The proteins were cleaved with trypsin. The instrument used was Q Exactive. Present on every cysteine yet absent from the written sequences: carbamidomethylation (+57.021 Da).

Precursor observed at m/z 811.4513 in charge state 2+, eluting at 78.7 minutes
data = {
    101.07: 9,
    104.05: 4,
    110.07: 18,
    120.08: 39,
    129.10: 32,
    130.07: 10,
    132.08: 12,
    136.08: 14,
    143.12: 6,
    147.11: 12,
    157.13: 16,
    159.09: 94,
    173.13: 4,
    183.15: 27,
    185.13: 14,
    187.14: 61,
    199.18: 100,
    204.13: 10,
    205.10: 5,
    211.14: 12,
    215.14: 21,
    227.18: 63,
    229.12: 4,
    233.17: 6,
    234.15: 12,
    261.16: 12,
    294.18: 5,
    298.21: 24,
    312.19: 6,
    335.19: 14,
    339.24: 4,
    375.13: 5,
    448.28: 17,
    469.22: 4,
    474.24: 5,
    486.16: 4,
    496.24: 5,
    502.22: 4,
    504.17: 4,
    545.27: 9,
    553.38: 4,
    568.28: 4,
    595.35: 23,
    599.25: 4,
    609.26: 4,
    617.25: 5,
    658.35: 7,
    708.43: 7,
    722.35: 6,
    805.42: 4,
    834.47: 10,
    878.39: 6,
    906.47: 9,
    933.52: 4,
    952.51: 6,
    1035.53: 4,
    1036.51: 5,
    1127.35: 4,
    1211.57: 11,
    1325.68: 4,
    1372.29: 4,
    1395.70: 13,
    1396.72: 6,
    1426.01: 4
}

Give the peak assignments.
120.08: immonium F
129.10: y1-18
147.11: y1
157.13: int(IA-28)
159.09: immonium W
185.13: int(IA)
187.14: int(LT-28)
199.18: a2
215.14: int(LT)
227.18: b2
229.12: int(LD)
233.17: int(LF-28)
234.15: y2
261.16: int(LF)
298.21: b3
335.19: y3
448.28: y4
504.17: int(DDSW)
595.35: y5
708.43: y6

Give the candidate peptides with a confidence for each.
#1 IIALDDSWLFLTSK 99%

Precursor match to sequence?
Calculated m/z 811.4454 implies an error of +7.2 ppm.

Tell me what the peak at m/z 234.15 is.
Identity of m/z 234.15: y2 - the last 2 residues (SK), charge 1+.

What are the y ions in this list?
y1, y2, y3, y4, y5 and y6.

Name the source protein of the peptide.
DUF4015 domain-containing protein (TPHV1_190061, A0A0B7GS70, Treponema phagedenis), residues 73 to 86; the same sequence is also encoded elsewhere (other genes: 1).